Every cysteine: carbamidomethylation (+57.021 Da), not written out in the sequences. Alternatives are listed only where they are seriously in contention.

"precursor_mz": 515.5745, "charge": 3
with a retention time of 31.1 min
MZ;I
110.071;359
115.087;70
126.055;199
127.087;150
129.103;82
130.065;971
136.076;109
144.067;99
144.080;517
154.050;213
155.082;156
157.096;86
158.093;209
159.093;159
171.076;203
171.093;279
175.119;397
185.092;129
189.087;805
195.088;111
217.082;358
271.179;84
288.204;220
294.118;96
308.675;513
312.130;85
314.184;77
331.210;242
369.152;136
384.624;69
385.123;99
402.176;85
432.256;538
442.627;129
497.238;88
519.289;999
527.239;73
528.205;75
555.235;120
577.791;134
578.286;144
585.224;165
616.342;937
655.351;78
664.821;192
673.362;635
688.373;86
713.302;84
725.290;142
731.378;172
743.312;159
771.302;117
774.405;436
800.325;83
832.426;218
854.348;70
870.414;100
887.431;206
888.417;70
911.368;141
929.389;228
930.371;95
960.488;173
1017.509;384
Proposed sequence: SESSHGWTGPSTGVR
Conf.: 99%
Elemental formula: C64H97N21O24
Explained intensity: 65%
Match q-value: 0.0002
Protein: Filaggrin (FLG, P20930)
Species: Homo sapiens
Peptide ends: one end was not made by the enzyme
Peaks accounted for:
- y1, 175.119
- y3, 331.210
- y4, 432.256
- y5, 519.289
- y6, 616.342
- y6 2+, 308.675
- y7, 673.362
- y8, 774.405
- y9, 960.488
- y10, 1017.509
- y11 2+, 577.791
- y13 2+, 664.821
- b2, 217.082
- b5, 528.205
- b6, 585.224
- b7, 771.302
- y1-NH3, 158.093
- y3-NH3, 314.184
- y7-H2O, 655.351
- b8-H2O, 854.348
- b9-H2O, 911.368
- a2, 189.087
- a7, 743.312
- int GP-CO, 127.087
- int GV-CO, 129.103
- int GP, 155.082
- int GV, 157.096
- int PS, 185.092
- int HG, 195.088
- int SSH-H2O, 294.118
- int SSH, 312.130
- int SSHG, 369.152
- int GWTG, 402.176
- imm. H, 110.071
- imm. W, 159.093

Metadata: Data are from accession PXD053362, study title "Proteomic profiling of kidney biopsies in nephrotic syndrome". Sample origin: Homo sapiens. Sample details: material: laser-microdissected kidney biopsy tissue (FFPE); clinical group: idiopathic nephrotic syndrome. The enzyme used for digestion was trypsin. Acquisition: HCD on Orbitrap Exploris 480.